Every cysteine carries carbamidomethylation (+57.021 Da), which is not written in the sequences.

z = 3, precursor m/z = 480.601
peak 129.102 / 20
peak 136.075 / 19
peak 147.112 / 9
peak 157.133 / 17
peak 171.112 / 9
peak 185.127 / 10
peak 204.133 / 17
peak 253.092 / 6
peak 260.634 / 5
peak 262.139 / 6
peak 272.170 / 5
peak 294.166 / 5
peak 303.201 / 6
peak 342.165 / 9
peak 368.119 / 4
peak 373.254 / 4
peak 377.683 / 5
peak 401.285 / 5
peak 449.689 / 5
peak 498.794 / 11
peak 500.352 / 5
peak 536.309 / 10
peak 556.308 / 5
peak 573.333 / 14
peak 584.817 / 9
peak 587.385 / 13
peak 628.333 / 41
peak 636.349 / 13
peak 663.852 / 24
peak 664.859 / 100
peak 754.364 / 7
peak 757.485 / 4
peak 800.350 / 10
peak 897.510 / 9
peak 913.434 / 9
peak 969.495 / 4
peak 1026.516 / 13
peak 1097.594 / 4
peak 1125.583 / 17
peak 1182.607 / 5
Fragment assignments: 628.333 y12++ | 663.852 y13++ | 157.133 a2 | 573.333 y5 | 498.794 y9++ | 185.127 b2 | 897.510 y8 | 584.817 y11++ | 556.308 y10++ | 373.254 y3
Hits:
#1 LASGDVN[Ammonia-loss]KVAEVVR, likely, 70%
Precursor neutral mass: 1438.781 Da

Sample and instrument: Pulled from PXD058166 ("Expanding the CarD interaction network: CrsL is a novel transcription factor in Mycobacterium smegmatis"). Sample from Mycolicibacterium smegmatis. Experimental condition: material: cells; genotype: CarD-FLAG; treatment: anhydrotetracycline induction; dose: 1 ng/mL anhydrotetracycline; time: exponential phase (6 h); medium: Middlebrook 7H9 with 0.2% glycerol and 0.05% Tween 80; extract: anti-FLAG immunoprecipitation eluate. Proteins were digested with trypsin. MS/MS on Orbitrap Fusion Lumos, fragmentation by HCD.